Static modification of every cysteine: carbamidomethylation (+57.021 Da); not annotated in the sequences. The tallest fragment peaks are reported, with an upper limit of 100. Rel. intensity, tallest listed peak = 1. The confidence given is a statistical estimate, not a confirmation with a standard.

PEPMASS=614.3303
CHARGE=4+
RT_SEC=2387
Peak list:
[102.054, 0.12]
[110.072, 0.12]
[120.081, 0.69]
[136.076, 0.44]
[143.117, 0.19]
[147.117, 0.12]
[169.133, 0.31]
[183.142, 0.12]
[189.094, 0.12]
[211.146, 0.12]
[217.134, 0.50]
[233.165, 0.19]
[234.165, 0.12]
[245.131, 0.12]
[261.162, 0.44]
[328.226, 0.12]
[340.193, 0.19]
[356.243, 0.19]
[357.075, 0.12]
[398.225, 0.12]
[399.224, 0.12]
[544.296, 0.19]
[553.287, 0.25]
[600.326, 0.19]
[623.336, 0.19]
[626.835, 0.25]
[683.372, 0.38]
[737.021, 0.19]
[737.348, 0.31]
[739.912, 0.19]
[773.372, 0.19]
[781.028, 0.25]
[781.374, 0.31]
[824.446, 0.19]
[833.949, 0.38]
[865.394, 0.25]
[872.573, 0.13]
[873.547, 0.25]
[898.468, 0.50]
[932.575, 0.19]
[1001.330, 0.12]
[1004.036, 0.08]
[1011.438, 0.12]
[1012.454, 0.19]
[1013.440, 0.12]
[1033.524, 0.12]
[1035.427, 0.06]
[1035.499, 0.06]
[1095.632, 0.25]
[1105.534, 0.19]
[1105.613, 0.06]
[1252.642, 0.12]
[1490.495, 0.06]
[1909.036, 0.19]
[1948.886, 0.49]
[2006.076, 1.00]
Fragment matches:
* 553.287 = y11²⁺
* 1252.642 = y12 +F
* 626.835 = y12²⁺
* 683.372 = y13²⁺ +I
* 739.912 = y14²⁺ +L
* 833.949 = y16²⁺ +ST
* 898.468 = y17²⁺ +E
* 1909.036 = y18 +I
* 2006.076 = y19 +P
* 261.162 = b2 +IF
* 544.296 = y11-H2O²⁺
* 233.165 = a2
* 328.226 = int TLI
* 399.224 = int STPI
* 102.054 = E immonium
* 110.072 = H immonium
* 120.081 = F immonium
Likeliest peptide: IFSTPIESTLIFASHGDHIGLAK (90%)
Chemical formula: C113H176N28O33
Error: -1.4 ppm
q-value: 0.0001
Protein: Actin cytoskeleton-regulatory complex protein (CEY00_Acc10345, A0A2R6R5M6)
Organism: Actinidia chinensis
Precursor neutral mass: 2453.292 Da
Order not fixed by the main ion series: I1-F2, S3-T4, S8-T9, A13-K23

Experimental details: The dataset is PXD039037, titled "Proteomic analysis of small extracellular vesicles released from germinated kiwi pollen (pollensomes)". The analysed material came from Actinidia chinensis. Experimental condition: material: extracellular vesicles from pollen; treatment: germinated pollen; medium: germination medium (10% sucrose, boric acid, calcium nitrate). The protease used was trypsin. The spectra were recorded on TripleTOF 6600.